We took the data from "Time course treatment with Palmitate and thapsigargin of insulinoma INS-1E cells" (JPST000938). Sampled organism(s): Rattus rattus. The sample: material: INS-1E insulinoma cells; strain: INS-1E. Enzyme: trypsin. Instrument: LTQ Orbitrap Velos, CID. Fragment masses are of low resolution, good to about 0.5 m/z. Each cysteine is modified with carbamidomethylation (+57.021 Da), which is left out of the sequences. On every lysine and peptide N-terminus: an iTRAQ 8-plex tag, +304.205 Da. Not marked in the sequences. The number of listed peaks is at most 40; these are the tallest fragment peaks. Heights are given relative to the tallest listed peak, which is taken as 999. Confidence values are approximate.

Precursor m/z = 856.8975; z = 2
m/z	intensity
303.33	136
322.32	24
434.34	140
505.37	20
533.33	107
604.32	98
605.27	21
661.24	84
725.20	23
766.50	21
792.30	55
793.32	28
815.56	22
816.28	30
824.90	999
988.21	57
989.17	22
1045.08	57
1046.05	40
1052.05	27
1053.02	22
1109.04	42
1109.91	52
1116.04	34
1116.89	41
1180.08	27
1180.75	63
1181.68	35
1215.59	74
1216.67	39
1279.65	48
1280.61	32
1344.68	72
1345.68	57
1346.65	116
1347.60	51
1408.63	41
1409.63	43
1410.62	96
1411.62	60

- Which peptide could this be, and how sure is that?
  {"EVAGPTEM[Oxidation]CDQR": "99%"}

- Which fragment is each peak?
  303.33 is y2+ | 725.20 is y5+ | 1279.65 is y11+ | 434.34 is b1+ | 533.33 is b2+ | 604.32 is b3+ | 661.24 is b4+ | 1410.62 is b10+ | 505.37 is a2+ | 605.27 is b3+ isotope | 1280.61 is y11+ isotope | 1411.62 is b10+ isotope

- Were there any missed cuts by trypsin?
  No site was missed.